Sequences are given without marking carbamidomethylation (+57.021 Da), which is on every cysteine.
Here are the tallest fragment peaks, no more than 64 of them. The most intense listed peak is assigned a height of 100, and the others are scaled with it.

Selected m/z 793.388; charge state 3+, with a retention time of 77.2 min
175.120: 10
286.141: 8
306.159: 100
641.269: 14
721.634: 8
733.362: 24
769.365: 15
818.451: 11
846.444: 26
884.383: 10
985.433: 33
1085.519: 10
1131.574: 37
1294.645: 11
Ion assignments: {"y(1) +R": 175.120, "y(2) +M": 306.159, "y(5) +GYD": 641.269, "y(6) +K": 769.365, "y(7) +D": 884.383, "y(8) +T": 985.433, "b(6)": 733.362, "b(7) +L": 846.444, "b(10) +LGD": 1131.574, "b(11) +Y": 1294.645, "a(7)": 818.451, "LGD internal": 286.141}
Best candidate: YREAVNLLGDYVTDKGYDMR, 0.99
Modifications: none; Chemical formula: C104H160N28O34S; Monoisotopic mass: 2377.1372 Da; Explained intensity: 94%; Bonds covered: 10 of 19; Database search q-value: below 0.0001

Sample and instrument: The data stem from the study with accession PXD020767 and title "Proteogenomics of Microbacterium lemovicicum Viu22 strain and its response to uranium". Species: Microbacterium sp. LEw-1055. Recorded for this sample: strain: Viu22. Digestion: trypsin. Instrument: Q Exactive HF.